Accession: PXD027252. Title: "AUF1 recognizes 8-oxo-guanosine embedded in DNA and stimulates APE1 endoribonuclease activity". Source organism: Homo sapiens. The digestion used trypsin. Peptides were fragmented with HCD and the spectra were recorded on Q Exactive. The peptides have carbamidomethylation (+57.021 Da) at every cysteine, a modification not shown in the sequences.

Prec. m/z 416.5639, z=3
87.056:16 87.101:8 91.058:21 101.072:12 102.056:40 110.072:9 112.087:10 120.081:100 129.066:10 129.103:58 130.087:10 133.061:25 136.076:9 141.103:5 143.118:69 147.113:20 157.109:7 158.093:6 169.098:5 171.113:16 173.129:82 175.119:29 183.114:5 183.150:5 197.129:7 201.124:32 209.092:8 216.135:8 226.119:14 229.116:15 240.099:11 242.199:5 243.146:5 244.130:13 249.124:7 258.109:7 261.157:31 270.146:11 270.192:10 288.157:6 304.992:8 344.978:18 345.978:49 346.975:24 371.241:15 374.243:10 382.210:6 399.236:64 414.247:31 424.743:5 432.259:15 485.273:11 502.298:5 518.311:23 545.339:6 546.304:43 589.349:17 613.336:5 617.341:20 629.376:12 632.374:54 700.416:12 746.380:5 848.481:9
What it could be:
* RIEFAEQINK - 99%
Precursor error: +2.3 ppm
Explained intensity: 45%
Cleavages seen: 8 of 9
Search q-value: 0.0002
Taxon: Homo sapiens
Measured neutral mass: 1246.670 Da
What each peak is: N immonium at 87.056, Q immonium at 101.072, E immonium at 102.056, R-NH3 immonium at 112.087, F immonium at 120.081, y1-H2O at 129.103, y1-NH3 at 130.087, y1 at 147.113, a2 at 242.199, y2-H2O at 243.146, y2-NH3 at 244.130, y2 at 261.157, b2 at 270.192, a3 at 371.241, y3 at 374.243, b3-NH3 at 382.210, b3 at 399.236, y4-NH3 at 485.273, y4 at 502.298, a4 at 518.311, b4 at 546.304, a5 at 589.349, y5-H2O at 613.336, b5 at 617.341, b6 at 746.380